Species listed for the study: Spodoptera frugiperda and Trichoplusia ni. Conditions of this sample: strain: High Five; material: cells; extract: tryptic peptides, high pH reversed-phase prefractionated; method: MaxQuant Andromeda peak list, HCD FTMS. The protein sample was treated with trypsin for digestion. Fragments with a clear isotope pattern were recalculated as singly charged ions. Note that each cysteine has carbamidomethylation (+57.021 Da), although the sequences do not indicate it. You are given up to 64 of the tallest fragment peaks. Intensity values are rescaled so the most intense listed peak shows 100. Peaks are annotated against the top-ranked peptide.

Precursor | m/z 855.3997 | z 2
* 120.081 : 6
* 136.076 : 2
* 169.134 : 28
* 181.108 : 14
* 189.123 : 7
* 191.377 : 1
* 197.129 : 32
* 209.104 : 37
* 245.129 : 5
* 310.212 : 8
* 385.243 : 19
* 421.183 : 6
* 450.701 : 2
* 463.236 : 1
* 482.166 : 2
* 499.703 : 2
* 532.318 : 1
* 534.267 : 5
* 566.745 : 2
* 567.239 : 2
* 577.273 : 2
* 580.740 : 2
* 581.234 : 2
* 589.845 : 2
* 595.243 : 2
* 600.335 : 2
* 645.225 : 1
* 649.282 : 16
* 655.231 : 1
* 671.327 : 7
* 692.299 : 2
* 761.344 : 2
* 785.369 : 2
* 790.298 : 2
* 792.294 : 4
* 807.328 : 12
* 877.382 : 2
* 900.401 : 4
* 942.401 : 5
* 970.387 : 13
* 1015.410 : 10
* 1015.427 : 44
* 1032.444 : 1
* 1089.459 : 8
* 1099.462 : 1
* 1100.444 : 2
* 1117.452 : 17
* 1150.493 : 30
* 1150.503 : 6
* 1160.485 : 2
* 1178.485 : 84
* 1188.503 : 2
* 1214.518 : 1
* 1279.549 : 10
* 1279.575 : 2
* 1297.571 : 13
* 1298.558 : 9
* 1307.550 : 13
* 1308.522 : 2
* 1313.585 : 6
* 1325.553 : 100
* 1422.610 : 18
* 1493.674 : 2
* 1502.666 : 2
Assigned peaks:
m/z 189.12: y_2
m/z 385.24: y_4
m/z 532.32: y_5
m/z 209.10: b_2
m/z 421.18: b_4
m/z 534.27: b_5
m/z 671.33: b_6
m/z 785.37: b_7
m/z 900.40: b_8
m/z 450.70: b_8^2
m/z 1015.43: b_9
m/z 1178.49: b_10
m/z 1325.55: b_11
m/z 1422.61: b_12
m/z 761.34: b_13^2
m/z 499.70: b_9-NH3^2
m/z 1160.49: b_10-H2O
m/z 580.74: b_10-H2O^2
m/z 581.23: b_10-NH3^2
m/z 1307.55: b_11-H2O
m/z 1308.52: b_11-NH3
m/z 181.11: a_2
m/z 1150.49: a_10
m/z 169.13: int PV-CO
m/z 197.13: int PV
m/z 245.13: int FP
m/z 310.21: int PVL
m/z 482.17: int HNDD
m/z 577.27: int PDIHN
m/z 692.30: int PDIHND
m/z 120.08: imm. F
m/z 136.08: imm. Y
Interpretation: HAPDIHNDDYFPVLG
Confidence in the match: almost certain, 99%
Also possible: none close
Modifications: none | Theoretical neutral mass: 1708.7845 Da | Precursor mass error: +0.2 ppm | Intensity explained: 75% | Cleavages seen: 11 of 14 | Observed mass: 1708.785 Da | Peptide ends: one end was not made by the enzyme | Order taken from the database: H1-A2, P3-D4, L14-G15